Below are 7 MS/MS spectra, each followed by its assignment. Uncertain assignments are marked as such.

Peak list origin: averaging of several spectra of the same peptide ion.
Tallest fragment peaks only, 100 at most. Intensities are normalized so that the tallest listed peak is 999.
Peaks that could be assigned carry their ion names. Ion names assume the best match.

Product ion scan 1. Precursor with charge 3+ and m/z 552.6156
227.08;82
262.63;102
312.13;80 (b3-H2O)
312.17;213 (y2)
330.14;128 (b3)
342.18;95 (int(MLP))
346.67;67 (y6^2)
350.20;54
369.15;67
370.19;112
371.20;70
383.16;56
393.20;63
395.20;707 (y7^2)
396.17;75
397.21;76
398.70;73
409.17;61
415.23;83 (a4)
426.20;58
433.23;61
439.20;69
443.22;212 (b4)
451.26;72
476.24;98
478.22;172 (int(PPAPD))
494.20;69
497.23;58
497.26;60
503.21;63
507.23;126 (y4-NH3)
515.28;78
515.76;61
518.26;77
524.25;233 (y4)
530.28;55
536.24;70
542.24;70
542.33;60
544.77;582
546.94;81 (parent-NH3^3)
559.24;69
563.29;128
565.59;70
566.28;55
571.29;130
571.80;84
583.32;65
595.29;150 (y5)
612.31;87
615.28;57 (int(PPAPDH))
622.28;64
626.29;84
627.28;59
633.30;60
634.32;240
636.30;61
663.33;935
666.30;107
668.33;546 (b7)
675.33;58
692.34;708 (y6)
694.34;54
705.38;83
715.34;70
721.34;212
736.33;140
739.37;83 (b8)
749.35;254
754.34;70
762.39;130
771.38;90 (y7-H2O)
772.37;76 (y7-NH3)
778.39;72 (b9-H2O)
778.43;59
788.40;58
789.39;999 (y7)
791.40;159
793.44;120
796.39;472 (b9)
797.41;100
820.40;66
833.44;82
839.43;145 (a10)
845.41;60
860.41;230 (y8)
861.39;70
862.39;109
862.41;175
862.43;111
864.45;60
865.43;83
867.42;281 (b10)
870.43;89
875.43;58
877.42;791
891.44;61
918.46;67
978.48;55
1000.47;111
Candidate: PTMLPAGAGAPPAPDHR
Posterior probability: 99%
Runners-up: none close
Share of listed intensity explained: 42%

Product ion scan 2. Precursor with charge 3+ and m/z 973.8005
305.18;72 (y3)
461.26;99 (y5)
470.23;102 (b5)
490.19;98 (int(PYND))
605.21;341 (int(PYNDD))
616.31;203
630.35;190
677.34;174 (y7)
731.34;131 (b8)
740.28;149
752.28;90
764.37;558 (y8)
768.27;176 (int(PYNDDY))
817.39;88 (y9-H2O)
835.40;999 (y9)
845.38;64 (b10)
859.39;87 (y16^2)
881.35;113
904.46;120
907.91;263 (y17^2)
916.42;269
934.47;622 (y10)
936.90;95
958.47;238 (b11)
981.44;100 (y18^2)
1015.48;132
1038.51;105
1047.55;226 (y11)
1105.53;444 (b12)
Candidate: MAPGIGGFGGLFPYNDDYLVASTDGVGTK
Posterior probability: 90%
Runners-up: none close
Share of listed intensity explained: 77%

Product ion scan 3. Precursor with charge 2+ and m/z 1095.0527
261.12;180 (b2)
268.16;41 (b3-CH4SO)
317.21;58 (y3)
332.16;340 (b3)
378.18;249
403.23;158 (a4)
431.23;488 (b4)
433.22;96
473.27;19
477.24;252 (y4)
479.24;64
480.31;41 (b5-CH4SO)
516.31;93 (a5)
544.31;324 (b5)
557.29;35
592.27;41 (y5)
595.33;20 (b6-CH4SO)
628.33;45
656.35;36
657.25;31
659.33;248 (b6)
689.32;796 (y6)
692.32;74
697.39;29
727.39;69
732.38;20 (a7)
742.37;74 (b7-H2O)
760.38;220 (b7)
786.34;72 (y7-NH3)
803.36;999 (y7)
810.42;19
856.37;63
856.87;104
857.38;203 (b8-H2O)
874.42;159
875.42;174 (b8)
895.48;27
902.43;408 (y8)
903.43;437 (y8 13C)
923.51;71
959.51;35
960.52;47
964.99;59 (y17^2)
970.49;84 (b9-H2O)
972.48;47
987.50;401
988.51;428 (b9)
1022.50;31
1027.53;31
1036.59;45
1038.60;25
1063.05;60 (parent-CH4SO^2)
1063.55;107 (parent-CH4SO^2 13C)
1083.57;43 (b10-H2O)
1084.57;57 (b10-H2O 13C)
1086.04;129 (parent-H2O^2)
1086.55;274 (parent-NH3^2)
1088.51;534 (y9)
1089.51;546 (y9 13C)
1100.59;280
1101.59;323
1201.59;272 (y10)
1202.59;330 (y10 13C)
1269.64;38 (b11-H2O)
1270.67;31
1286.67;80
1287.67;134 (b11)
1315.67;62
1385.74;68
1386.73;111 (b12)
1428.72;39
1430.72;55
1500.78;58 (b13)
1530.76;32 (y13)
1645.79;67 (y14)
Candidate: M(+15.99)LAVLDTN(+0.98)ILWVNPDC(+57.02)GLK
Posterior probability: 98%
Runners-up: none close
Share of listed intensity explained: 76%

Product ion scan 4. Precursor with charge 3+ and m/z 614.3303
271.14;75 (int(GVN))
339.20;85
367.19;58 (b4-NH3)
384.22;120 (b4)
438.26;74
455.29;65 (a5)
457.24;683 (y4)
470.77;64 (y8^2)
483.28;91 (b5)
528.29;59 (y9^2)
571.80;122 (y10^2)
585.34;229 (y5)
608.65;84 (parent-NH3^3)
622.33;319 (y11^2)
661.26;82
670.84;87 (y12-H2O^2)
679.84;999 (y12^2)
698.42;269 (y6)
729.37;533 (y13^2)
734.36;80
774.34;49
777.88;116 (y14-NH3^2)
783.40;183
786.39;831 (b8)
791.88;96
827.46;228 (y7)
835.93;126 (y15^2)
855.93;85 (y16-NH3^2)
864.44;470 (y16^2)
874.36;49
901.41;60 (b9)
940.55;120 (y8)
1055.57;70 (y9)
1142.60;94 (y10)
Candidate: LGVNVDTSDLELKPQGR
Posterior probability: 99%
Runners-up: none close
Share of listed intensity explained: 90%

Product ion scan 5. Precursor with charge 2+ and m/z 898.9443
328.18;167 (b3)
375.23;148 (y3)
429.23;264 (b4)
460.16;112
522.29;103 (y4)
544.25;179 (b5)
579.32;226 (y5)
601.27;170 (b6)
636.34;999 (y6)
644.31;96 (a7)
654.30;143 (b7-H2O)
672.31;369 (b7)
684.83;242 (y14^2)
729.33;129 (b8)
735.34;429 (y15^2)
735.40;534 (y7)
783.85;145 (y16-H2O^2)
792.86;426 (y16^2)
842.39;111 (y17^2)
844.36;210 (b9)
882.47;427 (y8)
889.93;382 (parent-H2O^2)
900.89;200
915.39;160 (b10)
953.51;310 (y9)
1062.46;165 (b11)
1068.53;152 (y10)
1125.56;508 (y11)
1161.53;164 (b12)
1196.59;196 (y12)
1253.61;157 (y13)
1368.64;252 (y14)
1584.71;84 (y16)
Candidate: LVDTN(+0.98)GAGDAFVGGFLSR
Posterior probability: 99%
Runners-up: none close
Share of listed intensity explained: 96%

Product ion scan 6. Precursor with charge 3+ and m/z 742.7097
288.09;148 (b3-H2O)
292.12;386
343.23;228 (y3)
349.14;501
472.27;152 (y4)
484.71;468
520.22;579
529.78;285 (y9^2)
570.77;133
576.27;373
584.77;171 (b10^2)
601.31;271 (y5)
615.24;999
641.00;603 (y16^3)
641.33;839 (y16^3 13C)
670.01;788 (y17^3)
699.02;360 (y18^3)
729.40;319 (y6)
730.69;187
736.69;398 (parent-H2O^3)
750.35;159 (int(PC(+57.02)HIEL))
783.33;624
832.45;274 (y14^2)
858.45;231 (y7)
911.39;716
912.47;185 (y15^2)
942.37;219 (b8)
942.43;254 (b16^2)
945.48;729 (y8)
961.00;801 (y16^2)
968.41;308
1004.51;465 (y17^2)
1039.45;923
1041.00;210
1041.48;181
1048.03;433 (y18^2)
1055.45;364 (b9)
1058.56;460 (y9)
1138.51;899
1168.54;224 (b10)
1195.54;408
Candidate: MSSPC(+57.02)HIELILSEKEEPVK
Posterior probability: 99%
Runners-up: none close
Share of listed intensity explained: 54%

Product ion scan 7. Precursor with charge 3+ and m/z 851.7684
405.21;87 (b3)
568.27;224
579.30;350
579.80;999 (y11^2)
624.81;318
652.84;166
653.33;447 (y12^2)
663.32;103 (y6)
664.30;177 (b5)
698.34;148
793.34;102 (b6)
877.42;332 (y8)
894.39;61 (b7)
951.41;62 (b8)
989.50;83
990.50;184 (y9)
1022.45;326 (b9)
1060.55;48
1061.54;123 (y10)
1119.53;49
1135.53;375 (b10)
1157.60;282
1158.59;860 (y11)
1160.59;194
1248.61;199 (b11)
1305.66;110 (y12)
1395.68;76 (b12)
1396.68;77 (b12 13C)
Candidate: LYQMQETGALLFPAIN(+0.98)VNDSVTK
Posterior probability: 75%
Runners-up: LYQMQETGALLFPAINVN(+0.98)DSVTK (20%)

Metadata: Derived from Zea mays. Fragmentation: CID.